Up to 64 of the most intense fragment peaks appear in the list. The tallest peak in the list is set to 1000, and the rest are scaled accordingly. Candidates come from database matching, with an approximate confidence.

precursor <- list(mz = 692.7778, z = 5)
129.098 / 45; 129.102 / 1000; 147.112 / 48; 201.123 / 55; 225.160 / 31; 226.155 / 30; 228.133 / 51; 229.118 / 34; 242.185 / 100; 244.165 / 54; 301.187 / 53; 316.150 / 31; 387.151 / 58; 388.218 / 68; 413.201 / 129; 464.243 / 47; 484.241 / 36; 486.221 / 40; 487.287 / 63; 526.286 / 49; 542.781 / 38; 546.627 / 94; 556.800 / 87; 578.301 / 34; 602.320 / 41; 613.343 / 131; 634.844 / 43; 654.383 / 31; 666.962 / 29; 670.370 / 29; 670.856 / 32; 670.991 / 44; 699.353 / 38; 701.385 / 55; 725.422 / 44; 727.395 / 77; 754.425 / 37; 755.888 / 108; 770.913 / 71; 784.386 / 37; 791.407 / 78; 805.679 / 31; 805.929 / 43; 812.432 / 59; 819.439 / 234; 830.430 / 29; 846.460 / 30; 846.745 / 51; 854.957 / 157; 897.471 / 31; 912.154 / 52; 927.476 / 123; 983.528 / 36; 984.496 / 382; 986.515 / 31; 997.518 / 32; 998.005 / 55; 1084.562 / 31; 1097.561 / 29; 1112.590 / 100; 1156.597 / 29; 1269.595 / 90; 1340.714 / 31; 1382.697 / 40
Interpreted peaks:
mz,ion
129.102,y1-H2O
984.496,y10
819.439,y16^2+
854.957,y17^2+
613.343,y12^2+
413.201,internal PSLD
927.476,y9
755.888,b15^2+
242.185,b2
1112.590,y11
546.627,y16^3+
556.800,y11^2+
727.395,b7
770.913,y15^2+
388.218,y4
487.287,y5
812.432,b16^2+
387.151,internal GDVD
701.385,y7
201.123,internal SL
244.165,y2
301.187,y3
526.286,internal PSLDI
147.112,y1
464.243,y9^2+
484.241,y10-NH3^2+
229.118,internal DI
670.856,y13^2+
1340.714,y13
654.383,internal PSLDIK
225.160,b2-NH3
316.150,internal SLD
226.155,y2-H2O
830.430,y8
Interpretation: LKGDVDVSGPKLEGDIKAPSLDIKGPEVDVSGPK
Chance of being right: 0.99
Mods: none | Chemical formula: C152H255N39O52 | Calculated monoisotopic mass: 3458.8508 Da | Share of listed intensity explained: 75% | Cleavages seen: 19 of 33 | From protein: Neuroblast differentiation-associated protein AHNAK (AHNAK, Q09666) | Organism: Homo sapiens | Order not shown by the fragments: L1-K2, G3-V7, S8-D15, S20-L21, V28-D29

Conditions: The sample originates from Homo sapiens. The protein sample was treated with trypsin for digestion. The spectra were recorded with HCD fragmentation.